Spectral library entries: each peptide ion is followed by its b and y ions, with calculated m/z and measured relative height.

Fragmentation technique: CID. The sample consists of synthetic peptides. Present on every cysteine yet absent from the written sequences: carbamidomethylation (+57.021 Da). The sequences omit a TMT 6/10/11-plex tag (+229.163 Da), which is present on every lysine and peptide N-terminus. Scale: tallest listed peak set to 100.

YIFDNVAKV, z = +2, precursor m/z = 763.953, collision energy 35
393.234 63 b1
475.344 33 y2
506.318 62 b2
546.381 53 y3
645.450 20 y4
653.386 27 b3
705.413 100 b8++
759.493 12 y5
768.413 74 b4
874.520 30 y6
882.456 23 b5
981.524 28 b6
1021.588 88 y7
1052.561 24 b7
1134.672 47 y8

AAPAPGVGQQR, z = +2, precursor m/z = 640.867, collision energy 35
301.207 43 b1
303.178 2 y2
371.204 5 y7++
372.244 58 b2
431.236 3 y3
455.249 2 y9++
469.297 4 b3
488.258 4 y4
490.767 2 y10++
540.334 39 b4
587.326 3 y5
694.409 7 b6
741.400 24 y7
793.477 15 b7
812.437 5 y8
850.498 5 b8
909.490 100 y9
978.557 7 b9
980.527 31 y10
1106.616 10 b10

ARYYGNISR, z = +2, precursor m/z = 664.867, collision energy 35
301.207 14 b1
457.308 29 b2
477.753 43 b6++
489.278 14 y4
514.767 29 y8++
534.295 43 b7++
546.299 29 y5
577.811 71 b8++
620.372 29 b3
709.363 14 y6
872.426 71 y7
954.500 29 b6
1067.583 29 b7
1154.616 100 b8

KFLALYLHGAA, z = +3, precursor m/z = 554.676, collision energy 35
355.172 5 y4
367.752 1 b2++
424.294 4 b3++
459.812 5 b4++
468.257 3 y5
516.354 25 b5++
597.886 61 b6++
654.428 100 b7++
722.958 10 b8++

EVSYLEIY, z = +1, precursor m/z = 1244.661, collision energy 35
359.213 7 b1
458.281 18 b2
545.313 18 b3
708.377 35 b4
821.461 43 b5
886.456 1 y7
950.503 100 b6
1063.587 58 b7

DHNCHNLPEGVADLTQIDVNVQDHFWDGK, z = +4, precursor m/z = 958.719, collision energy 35
340.182 1 y6+++
345.197 9 b1
376.276 11 y1
433.297 22 y2
441.240 2 y5++
447.198 6 b5++
454.233 4 y9+++
468.549 3 b10+++
482.256 4 b2
501.572 1 b11+++
504.219 45 b6++
509.769 5 y6++
525.270 2 y11+++
548.324 4 y3
560.761 43 b7++
563.593 3 b13+++
567.282 2 y7++
596.299 6 b3
601.307 3 y13+++
631.312 5 y8++
634.970 2 b15+++
643.993 1 y14+++
673.809 11 b9++
677.676 2 y15+++
680.846 5 y9++
702.320 10 b10++
715.371 3 y16+++
734.403 11 y4
737.867 14 y10++
751.854 16 b11++
753.713 2 y17+++
756.330 6 b4
777.392 3 y18+++
786.716 6 b19+++
787.402 27 y11++
810.415 3 y19+++
824.731 3 b20+++
829.422 8 y20+++
844.886 25 b13++
844.915 36 y12++
857.753 4 b21+++
872.436 7 y21+++
881.472 11 y5
893.389 14 b5
900.440 1 b22+++
901.457 30 y13++
904.787 64 y22+++
938.782 23 b23+++
942.482 26 y23+++
980.496 2 y24+++
984.468 4 b24+++
1007.431 13 b6
1015.981 26 b16++
1018.531 12 y6
1026.182 8 y25+++
1033.491 8 b25+++
1072.552 31 y16++
1079.526 3 y26+++
1095.518 3 b26+++
1117.540 3 y27+++
1120.516 29 b7
1130.066 18 y17++
1133.558 5 y7
1133.860 31 b27+++
1152.867 7 b28+++
1163.227 9 y28+++
1165.584 28 y18++
1179.571 7 b19++
1215.119 10 y19++
1236.592 7 b20++
1243.629 12 y20++
1261.616 2 y8
1286.127 4 b21++
1308.151 4 y21++
1346.611 2 b9
1350.156 3 b22++
1356.677 100 y22++
1403.632 1 b10
1407.669 7 b23++
1413.219 8 y23++
1470.240 2 y24++
1474.728 3 y10
1502.701 2 b11
1549.733 2 b25++
1573.738 2 b12
1688.823 5 y12
1744.336 1 y28++
1801.907 1 y13

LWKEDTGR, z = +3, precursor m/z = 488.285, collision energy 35
175.119 7 y1
289.132 3 y5++
333.188 54 y3
343.254 5 b1
443.799 5 b3++
448.215 4 y4
467.761 4 y6++
508.321 7 b4++
529.334 4 b2
560.801 7 y7++
565.834 100 b5++
577.258 1 y5
616.358 9 b6++
644.869 21 b7++

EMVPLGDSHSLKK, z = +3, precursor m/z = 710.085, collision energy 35
359.213 9 b1
367.270 1 y2++
376.276 14 y1
423.812 3 y3++
467.328 11 y4++
490.253 18 b2
535.858 5 y5++
579.374 100 y6++
589.322 34 b3
598.303 3 b9++
636.887 3 y7++
641.819 4 b10++
665.398 12 y8++
686.374 2 b4
698.361 17 b11++
721.940 2 y9++
733.534 5 y2
770.467 53 y10++
799.459 6 b5
820.001 10 y11++
846.618 5 y3
856.480 4 b6
876.990 9 b12++
885.521 16 y12++
933.650 7 y4
971.507 41 b7
1058.539 4 b8
1070.709 2 y5
1157.741 1 y6
1195.598 2 b9
1329.789 1 y8